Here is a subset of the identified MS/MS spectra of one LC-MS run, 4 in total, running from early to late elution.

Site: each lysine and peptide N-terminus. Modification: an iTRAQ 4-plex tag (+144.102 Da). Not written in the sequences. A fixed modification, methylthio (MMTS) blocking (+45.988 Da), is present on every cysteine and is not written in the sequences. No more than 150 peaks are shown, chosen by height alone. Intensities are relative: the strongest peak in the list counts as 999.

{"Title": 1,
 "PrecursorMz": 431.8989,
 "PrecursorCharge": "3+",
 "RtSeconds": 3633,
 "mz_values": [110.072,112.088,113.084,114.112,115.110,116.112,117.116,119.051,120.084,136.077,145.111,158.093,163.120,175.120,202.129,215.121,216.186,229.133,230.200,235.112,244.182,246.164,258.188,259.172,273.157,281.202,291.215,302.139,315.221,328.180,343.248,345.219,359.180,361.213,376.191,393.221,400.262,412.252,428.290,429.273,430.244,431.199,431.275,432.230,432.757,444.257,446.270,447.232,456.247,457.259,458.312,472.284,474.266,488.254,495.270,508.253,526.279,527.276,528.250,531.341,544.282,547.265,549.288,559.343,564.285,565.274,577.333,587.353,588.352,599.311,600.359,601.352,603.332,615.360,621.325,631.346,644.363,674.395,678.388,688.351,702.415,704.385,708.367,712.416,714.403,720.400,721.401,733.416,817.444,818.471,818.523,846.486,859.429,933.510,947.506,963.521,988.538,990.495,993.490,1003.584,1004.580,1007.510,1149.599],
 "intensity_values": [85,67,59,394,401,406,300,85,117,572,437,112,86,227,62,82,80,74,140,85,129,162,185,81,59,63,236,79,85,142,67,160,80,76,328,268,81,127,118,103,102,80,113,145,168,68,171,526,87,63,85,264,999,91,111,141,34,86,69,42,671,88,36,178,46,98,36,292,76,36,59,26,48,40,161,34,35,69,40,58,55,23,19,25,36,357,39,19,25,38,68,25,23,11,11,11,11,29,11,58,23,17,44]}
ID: ISEIYPAGSGR
Est. probability: 0.99
Elemental formula: C54[13C]3H92N15[15N]O18; Precursor error: -7.5 ppm; Protein's organism: Acidithiobacillus ferrooxidans; Residues whose order the peaks leave open: G8-G10
Interpreted peaks: 112.088 = imm(R-17), 114.112 = reporter, 115.110 = reporter, 116.112 = reporter, 117.116 = reporter, 136.077 = imm(Y), 145.111 = cleaved tag, 158.093 = y1-17, 175.120 = y1, 230.200 = a1, 258.188 = b1, 345.219 = b2, 376.191 = y4, 446.270 = a3, 447.232 = y5, 456.247 = b3-18, 474.266 = b3, 526.279 = y6-18, 544.282 = y6, 587.353 = b4, 588.352 = b4 M+1

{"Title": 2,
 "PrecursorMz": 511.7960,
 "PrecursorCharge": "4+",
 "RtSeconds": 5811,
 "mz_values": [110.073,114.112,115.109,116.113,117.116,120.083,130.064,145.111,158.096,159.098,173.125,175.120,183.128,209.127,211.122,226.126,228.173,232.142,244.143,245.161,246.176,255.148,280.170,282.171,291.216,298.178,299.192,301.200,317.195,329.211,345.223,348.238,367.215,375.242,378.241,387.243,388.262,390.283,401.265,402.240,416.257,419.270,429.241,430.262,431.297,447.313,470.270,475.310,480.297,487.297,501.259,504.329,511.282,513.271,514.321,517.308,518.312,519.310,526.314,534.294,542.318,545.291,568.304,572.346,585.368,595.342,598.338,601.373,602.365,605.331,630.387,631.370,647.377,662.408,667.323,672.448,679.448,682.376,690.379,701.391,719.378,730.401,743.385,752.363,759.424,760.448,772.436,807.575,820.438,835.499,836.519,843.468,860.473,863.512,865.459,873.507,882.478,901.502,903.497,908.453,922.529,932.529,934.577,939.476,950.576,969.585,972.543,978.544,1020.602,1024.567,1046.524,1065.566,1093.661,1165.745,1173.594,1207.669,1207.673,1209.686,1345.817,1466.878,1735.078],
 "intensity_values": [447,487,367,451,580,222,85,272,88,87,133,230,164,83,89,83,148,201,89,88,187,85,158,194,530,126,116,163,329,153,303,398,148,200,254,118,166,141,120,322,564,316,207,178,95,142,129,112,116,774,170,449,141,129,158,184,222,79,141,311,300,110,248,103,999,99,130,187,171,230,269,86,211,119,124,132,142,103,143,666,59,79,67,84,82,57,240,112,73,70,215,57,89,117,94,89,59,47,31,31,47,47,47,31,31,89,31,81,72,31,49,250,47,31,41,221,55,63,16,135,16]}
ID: SIINKYSDHIPLSIR
Est. probability: 0.99
Elemental formula: C87[13C]6H154N24[15N]2O25; Precursor error: -8.4 ppm; Protein's organism: Acidithiobacillus ferrooxidans; Residues whose order the peaks leave open: I3-N4, K5-D8, H9-I10, P11-L12, S13-I14
Interpreted peaks: 110.073 = imm(H), 114.112 = reporter, 115.109 = reporter, 116.113 = reporter, 117.116 = reporter, 175.120 = y1, 232.142 = b1, 345.223 = b2, 375.242 = y3, 572.346 = b4, 585.368 = y5, 605.331 = b8^2, 730.401 = b10^2, 835.499 = y7, 932.529 = y8-18, 1209.686 = b8

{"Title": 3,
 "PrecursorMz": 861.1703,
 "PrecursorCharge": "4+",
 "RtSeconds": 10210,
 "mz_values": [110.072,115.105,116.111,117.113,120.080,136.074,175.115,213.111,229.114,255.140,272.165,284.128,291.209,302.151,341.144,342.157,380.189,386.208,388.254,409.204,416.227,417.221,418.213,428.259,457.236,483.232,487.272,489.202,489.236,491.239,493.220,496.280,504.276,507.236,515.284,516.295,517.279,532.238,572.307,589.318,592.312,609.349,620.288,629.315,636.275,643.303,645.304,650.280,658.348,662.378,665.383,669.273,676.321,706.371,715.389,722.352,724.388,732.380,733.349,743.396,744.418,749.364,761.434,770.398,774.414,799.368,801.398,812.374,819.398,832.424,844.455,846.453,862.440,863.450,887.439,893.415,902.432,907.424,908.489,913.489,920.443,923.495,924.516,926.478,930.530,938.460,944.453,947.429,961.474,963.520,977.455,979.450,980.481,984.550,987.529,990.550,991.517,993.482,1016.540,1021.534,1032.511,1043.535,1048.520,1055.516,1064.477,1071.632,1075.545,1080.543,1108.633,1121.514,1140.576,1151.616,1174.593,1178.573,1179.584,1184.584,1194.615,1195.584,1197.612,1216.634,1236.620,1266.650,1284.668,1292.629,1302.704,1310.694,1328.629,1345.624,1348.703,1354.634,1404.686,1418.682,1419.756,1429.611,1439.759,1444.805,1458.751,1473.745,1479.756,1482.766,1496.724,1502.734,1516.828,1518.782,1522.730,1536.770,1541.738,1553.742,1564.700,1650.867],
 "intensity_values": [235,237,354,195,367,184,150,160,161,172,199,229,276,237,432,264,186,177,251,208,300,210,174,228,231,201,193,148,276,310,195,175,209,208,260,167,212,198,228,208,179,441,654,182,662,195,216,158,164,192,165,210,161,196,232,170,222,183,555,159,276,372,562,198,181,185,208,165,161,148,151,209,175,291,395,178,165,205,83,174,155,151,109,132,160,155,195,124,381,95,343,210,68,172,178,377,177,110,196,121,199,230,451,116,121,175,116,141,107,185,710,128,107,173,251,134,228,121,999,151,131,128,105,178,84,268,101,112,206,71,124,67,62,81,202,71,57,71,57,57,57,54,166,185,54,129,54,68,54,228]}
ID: SQM[+15.9949]ELLDAFATFNYPNEIGPGVYDIHSPR
Est. probability: 0.90
Elemental formula: C152[13C]3H229N38[15N]O48S; Precursor error: +1.5 ppm; Protein's organism: Acidithiobacillus ferrooxidans; Residues whose order the peaks leave open: S1-Q2, L6-D7, A10-F12, N13-N16, G21-V22, I25-R29
Interpreted peaks: 110.072 = imm(H), 115.105 = reporter, 116.111 = reporter, 117.113 = reporter, 120.080 = imm(F), 136.074 = imm(Y), 341.144 = internal-PNE, 507.236 = b3, 532.238 = internal-PGVYD, 592.312 = y5-17, 609.349 = y5, 636.275 = b4, 643.303 = y17^3, 706.371 = y6-18, 724.388 = y6, 749.364 = b5, 887.439 = y7, 977.455 = b7, 1043.535 = y9, 1048.520 = b8, 1140.576 = y10, 1178.573 = b9-17, 1179.584 = y11-18, 1195.584 = b9, 1197.612 = y11, 1310.694 = y12, 1439.759 = y13, 1496.724 = b12-18, 1536.770 = y14-17, 1541.738 = y27^2

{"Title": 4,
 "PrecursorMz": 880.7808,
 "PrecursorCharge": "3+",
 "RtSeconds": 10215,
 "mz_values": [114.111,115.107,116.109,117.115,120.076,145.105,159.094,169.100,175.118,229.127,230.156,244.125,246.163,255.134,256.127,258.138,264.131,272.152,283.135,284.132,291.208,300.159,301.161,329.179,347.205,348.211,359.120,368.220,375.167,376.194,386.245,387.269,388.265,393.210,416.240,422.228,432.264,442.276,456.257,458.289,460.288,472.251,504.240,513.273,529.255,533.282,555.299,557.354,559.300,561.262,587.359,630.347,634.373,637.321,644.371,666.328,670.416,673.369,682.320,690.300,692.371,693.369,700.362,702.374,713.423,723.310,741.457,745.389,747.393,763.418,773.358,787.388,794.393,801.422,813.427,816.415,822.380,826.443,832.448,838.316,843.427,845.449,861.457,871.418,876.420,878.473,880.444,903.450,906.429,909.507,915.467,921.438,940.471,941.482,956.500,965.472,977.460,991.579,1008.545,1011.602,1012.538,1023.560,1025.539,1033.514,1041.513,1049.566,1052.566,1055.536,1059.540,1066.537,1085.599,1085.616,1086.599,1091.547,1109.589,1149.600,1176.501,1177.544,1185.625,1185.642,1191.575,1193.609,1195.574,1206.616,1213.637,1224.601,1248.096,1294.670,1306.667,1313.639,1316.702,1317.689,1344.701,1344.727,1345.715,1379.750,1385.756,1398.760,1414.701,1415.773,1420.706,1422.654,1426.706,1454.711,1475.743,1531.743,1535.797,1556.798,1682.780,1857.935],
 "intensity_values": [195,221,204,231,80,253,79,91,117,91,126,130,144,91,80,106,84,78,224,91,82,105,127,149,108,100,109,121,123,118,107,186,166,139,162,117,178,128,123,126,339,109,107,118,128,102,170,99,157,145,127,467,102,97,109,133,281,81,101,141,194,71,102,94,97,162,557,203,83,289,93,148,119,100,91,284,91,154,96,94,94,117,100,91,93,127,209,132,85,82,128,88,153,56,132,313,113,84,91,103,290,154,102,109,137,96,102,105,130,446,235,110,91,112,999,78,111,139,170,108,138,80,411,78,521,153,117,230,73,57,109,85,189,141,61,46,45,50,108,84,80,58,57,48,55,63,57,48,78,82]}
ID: TTLPLAPANICMDPPVADAGDVLR
Est. probability: 0.99
Elemental formula: C111[13C]3H190N29[15N]O35S3; Precursor error: -1.4 ppm; Protein's organism: Acidithiobacillus ferrooxidans; Residues whose order the peaks leave open: T1-T2, P4-L5, P7-M12, P15-V16, A19-D21, V22-L23
Interpreted peaks: 114.111 = reporter, 115.107 = reporter, 116.109 = reporter, 117.115 = reporter, 175.118 = y1, 347.205 = b2, 359.120 = internal-DAGD, 387.269 = y3, 442.276 = b3-18, 460.288 = b3, 555.299 = y11^2, 630.347 = y6, 670.416 = b5, 741.457 = b6, 745.389 = y7, 816.415 = y8, 1012.538 = y10, 1109.589 = y11, 1206.616 = y12-18, 1224.601 = y12, 1531.743 = b13

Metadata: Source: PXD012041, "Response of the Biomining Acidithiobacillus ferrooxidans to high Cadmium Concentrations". The sample material stems from Acidithiobacillus ferrooxidans ATCC 53993. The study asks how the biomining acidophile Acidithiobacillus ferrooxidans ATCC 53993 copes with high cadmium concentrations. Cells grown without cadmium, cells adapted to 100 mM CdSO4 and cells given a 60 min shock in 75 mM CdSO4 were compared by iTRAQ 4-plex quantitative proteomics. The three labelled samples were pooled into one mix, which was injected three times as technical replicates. Protease used: trypsin. Instrument: TripleTOF 5600.